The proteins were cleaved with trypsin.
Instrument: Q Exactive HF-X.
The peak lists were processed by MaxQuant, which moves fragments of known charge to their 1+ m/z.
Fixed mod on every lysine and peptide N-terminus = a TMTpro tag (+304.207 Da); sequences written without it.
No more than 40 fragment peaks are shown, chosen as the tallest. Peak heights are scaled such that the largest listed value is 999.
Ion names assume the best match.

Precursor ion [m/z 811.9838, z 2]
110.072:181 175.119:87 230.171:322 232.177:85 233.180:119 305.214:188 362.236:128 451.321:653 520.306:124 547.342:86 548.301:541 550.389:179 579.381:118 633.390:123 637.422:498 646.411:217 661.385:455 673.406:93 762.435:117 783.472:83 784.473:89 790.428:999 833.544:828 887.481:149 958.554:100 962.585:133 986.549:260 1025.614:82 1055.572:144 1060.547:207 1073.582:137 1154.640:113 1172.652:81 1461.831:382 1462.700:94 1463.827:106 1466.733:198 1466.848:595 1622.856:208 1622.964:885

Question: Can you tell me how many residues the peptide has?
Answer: Peptide length = 10 residues.

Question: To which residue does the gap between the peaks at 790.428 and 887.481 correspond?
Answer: The residue matching the gap of 97.053 is proline (P), residue mass 97.053.

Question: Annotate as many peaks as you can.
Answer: 451.321 -> y1 +K; 550.389 -> y2 +V; 637.422 -> y3 +S; 833.544 -> y5 +PV; 962.585 -> y6 +Q(deam); 362.236 -> b1 +G; 548.301 -> b3 +GE; 661.385 -> b4 +I; 790.428 -> b5 +Q(deam); 887.481 -> b6 +P; 986.549 -> b7 +V; 1073.582 -> b8 +S; 1172.652 -> b9 +V; 1055.572 -> b8-H2O; 1154.640 -> b9-H2O; 520.306 -> a3; 633.390 -> a4; 762.435 -> a5; 958.554 -> a7; 1622.964 -> parent; 305.214 -> cleaved tag

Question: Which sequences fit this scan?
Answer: GGEIQ(deam)PVSVK [0.99]

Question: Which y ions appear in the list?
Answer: y1, y2, y3, y5 and y6.

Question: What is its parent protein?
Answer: 10 kDa heat shock protein, mitochondrial (HSPE1, P61604), residues 57 to 66.